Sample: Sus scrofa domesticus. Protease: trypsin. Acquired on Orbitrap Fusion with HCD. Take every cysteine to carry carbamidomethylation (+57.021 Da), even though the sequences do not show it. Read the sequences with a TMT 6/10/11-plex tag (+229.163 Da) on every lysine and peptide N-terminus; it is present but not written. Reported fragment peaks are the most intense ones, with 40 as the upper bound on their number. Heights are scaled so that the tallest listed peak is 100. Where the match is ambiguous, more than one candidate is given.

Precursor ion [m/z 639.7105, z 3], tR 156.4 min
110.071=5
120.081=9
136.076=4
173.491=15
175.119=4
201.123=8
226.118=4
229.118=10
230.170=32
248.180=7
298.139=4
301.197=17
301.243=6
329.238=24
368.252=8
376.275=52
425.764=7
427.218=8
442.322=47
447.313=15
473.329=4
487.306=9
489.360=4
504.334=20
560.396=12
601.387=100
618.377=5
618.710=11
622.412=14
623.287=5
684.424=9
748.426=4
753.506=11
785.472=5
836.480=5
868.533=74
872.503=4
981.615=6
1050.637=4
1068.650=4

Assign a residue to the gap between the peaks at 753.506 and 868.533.
The difference is 115.027, which corresponds to aspartate (D), residue mass 115.027.

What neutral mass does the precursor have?
1916.110 Da, i.e. (m/z − 1.00728) × 3.

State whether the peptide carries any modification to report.
Yes, specifically oxidation on M10.

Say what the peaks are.
376.275 = y1; 504.334 = y2; 601.387 = y3; 301.197 = y3++; 748.426 = y4; 329.238 = b1; 442.322 = b2; 753.506 = b5; 868.533 = b6; 981.615 = b7; 1068.650 = b8; 487.306 = y2-NH3; 684.424 = y4-CH4SO; 785.472 = y5-CH4SO; 872.503 = y6-CH4SO; 622.412 = b4-H2O; 1050.637 = b8-H2O; 301.243 = a1; 618.377 = precursor-CH4SO+++; 201.123 = int. LS; 226.118 = int. PQ; 229.118 = int. ID; 427.218 = int. PTID; 230.170 = tag ion; 618.710 = precursor-CH4SO+++ iso1

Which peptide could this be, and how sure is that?
VLPTIDLSTM[Oxidation]PQK - 0.99